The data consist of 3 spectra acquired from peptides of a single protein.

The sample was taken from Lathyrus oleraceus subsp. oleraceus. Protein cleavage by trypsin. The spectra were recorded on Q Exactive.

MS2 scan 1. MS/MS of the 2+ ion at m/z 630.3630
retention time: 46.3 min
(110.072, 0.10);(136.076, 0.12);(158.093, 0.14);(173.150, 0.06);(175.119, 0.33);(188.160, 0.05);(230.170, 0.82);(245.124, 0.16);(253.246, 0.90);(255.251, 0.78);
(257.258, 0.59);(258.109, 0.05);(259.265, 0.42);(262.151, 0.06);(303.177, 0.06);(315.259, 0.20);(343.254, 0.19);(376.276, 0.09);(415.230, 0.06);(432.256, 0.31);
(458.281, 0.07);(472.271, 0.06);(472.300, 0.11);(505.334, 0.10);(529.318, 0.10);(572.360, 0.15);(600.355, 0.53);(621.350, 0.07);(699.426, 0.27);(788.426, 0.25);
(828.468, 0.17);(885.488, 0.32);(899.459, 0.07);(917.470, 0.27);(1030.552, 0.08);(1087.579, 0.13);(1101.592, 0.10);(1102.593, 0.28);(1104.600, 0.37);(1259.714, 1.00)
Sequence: (+229.16)-IEGAVEGLSR
P(correct): 0.99
Peak labels: 158.09 is y1-17 | 175.12 is y1 | 230.17 is cleaved tag | 245.12 is y2-17 | 258.11 is internal-EGA | 262.15 is y2 | 315.26 is a1 | 343.25 is b1 | 415.23 is y4-17 | 432.26 is y4 | 472.30 is b2 | 529.32 is b3 | 572.36 is a4 | 600.36 is b4 | 621.35 is precursor-18(2+) | 699.43 is b5 | 788.43 is y8 | 828.47 is b6 | 885.49 is b7 | 899.46 is y9-18 | 917.47 is y9 | 1259.71 is precursor

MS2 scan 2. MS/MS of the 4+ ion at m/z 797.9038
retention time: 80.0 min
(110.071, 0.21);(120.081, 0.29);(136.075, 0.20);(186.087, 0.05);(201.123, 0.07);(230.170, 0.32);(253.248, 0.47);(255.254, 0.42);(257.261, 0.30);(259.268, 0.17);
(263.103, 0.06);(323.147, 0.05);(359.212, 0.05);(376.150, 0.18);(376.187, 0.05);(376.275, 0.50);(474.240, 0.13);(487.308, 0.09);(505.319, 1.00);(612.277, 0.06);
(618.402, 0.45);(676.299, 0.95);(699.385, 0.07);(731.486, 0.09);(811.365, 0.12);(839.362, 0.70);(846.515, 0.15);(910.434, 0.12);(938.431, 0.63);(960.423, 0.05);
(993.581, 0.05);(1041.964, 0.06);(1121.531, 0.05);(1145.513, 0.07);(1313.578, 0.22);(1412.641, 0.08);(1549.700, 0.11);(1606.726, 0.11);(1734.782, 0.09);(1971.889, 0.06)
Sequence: (+229.16)-EDSDYVPYDVHGQYGQLFDLIEK(+229.16)
P(correct): 0.99
Peak labels: 110.07 is imm H | 120.08 is imm F | 136.08 is imm Y | 186.09 is internal-GQ | 230.17 is cleaved tag | 263.10 is internal-FD | 323.15 is internal-HGQ | 359.21 is b1 | 376.15 is internal-PYD | 376.19 is internal-LFD | 376.28 is y1 | 474.24 is b2 | 487.31 is y2-18 | 505.32 is y2 | 612.28 is internal-PYDVH | 618.40 is y3 | 676.30 is b4 | 731.49 is y4 | 811.37 is a5 | 839.36 is b5 | 846.52 is y5 | 910.43 is a6 | 938.43 is b6 | 993.58 is y6 | 1041.96 is b16(2+) | 1313.58 is b9 | 1412.64 is b10 | 1549.70 is b11 | 1606.73 is b12 | 1734.78 is b13

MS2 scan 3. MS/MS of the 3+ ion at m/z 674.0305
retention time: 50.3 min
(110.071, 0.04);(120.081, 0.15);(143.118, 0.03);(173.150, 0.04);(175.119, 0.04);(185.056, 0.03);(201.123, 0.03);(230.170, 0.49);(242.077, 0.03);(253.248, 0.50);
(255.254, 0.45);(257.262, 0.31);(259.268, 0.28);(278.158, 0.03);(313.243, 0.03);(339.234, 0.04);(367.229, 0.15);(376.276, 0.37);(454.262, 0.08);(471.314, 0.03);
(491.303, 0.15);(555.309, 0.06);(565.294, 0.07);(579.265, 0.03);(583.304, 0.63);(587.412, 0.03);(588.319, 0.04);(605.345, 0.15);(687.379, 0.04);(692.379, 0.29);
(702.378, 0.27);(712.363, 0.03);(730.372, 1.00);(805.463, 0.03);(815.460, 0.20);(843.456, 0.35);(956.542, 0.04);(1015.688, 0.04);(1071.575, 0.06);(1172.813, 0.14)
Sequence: (+229.16)-HSEFILDSGLSNDK(+229.16)
P(correct): 0.99
Peak labels: 110.07 is imm H | 120.08 is imm F | 201.12 is internal-LS | 230.17 is cleaved tag | 339.23 is a1 | 367.23 is b1 | 376.28 is y1 | 454.26 is b2 | 491.30 is y2 | 555.31 is a3 | 565.29 is b3-18 | 583.30 is b3 | 588.32 is y3-17 | 605.35 is y3 | 692.38 is y4 | 702.38 is a4 | 712.36 is b4-18 | 730.37 is b4 | 805.46 is y5 | 815.46 is a5 | 843.46 is b5 | 956.54 is b6 | 1071.58 is b7

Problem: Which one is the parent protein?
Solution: Nudix hydrolase 3 (KIW84_040839, A0A9D4X8K8, Pisum sativum).

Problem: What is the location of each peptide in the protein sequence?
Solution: EDSDYVPYDVHGQYGQLFDLIEK (183-205), HSEFILDSGLSNDK (382-395), IEGAVEGLSR (723-732).

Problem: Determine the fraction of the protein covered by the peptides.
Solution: The protein has 788 residues and they cover 47 of them (6%).